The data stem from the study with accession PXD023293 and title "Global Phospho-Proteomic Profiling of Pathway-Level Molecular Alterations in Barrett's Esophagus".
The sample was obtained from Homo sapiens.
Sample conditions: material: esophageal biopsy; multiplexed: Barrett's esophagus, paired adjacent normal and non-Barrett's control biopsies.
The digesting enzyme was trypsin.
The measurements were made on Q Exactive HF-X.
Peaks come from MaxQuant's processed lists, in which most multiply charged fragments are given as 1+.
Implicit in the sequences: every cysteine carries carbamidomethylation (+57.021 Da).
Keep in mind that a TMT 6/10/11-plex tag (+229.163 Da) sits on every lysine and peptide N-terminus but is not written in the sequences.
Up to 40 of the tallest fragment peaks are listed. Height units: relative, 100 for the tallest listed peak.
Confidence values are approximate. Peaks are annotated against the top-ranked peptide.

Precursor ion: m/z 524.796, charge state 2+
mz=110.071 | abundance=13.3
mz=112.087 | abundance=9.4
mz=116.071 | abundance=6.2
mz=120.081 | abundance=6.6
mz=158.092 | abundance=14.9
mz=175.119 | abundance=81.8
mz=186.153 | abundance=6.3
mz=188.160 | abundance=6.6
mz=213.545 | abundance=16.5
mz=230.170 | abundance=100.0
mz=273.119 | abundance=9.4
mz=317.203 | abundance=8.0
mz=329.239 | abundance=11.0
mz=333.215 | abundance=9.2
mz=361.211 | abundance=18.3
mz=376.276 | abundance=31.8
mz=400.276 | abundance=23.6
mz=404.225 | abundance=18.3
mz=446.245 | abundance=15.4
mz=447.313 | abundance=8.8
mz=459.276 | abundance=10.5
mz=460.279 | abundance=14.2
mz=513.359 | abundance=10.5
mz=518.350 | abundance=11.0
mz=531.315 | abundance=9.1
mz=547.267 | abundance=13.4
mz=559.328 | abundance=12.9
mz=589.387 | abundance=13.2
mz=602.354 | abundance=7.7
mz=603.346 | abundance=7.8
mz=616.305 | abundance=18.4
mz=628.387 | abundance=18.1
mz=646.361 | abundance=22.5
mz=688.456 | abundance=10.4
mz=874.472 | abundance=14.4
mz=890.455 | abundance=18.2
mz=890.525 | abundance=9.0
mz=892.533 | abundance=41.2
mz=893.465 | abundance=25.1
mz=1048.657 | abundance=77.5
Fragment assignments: 175.12 -> y1 +R, 603.35 -> y5, 317.20 -> b1 +S, 446.25 -> b2 +E, 559.33 -> b3 +L, 646.36 -> b4 +S, 874.47 -> b6 +LD, 158.09 -> y1-17, 273.12 -> y2-17, 112.09 -> imm R-17, 230.17 -> tag ion
Putative peptide: SELSLDR (fairly high, 95%)
Formula: C41[13C]4H78N11[15N]O16 | Monoisotopic mass: 1047.5763 Da | Matched intensity: 38% | Bonds covered: 5 of 6 | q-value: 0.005 | Residues whose order the peaks leave open: L5-D6